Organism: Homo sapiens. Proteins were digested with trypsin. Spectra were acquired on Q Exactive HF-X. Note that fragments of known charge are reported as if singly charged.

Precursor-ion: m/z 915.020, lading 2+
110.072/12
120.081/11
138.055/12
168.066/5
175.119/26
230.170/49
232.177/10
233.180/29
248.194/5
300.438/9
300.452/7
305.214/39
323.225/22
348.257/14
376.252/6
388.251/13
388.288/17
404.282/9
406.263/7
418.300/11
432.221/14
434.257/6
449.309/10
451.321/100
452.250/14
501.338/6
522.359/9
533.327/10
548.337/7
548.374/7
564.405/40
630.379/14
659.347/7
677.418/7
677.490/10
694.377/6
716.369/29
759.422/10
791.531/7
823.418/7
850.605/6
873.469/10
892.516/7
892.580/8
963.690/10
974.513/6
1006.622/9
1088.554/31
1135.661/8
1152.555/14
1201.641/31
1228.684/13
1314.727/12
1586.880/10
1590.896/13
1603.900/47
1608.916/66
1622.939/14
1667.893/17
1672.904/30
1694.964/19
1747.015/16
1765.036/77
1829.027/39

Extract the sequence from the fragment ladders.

The uncharged mass of the precursor at m/z 915.020 (2+) is 1828.025 Da.

From the C-terminus, the y series, with water plus one proton (19.018) as its origin:
y1 451.321: +432.303 = K(+304.21)
y2 564.405: +113.084 = L/I
y3 677.490: +113.085 = L/I
y4 791.531: +114.041 = N
y5 892.580: +101.049 = T
y6 1006.622: +114.042 = N
y7 1135.661: +129.039 = E
Delta mass, final y ion to intact peptide (MH+): 693.37 = unidentified residues

b ladder, read from the N-terminal end, beginning with a proton (1.007):
b1 452.250: +451.243 = M(+15.99) with the terminal +304.21
b3 694.377: +242.127 = a gap, perhaps E + L/I
b4 823.418: +129.041 = E
b ion 1152.555: +329.137 = unidentified residues
From: last b ion; to: whole peptide (MH+ - H2O); difference: 658.47 = unidentified residues

So far the sequence reads (tmtpro)-M(ox)[242.127]ENTNLLK(tmtpro), with masses in place of the unread parts. I and L are not distinguished.

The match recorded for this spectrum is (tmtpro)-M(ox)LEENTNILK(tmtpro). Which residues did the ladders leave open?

242.127 Da is LE, whose residues add up to 242.127.
Total: 1828.026 Da calculated, 1828.025 Da from the precursor.

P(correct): 0.99
Annotated peaks: whole tag 305.214, y1 451.321, b1 452.250, b2-CH4SO 501.338, y2 564.405, b3-CH4SO 630.379, y3 677.490, b3 694.377, b4-CH4SO 759.422, y4 791.531, b4 823.418, b5-CH4SO 873.469, y5 892.580, b6-CH4SO 974.513, y6 1006.622, b7-CH4SO 1088.554, y7 1135.661, b7 1152.555, b8-CH4SO 1201.641, b9-CH4SO 1314.727, precursor 1829.027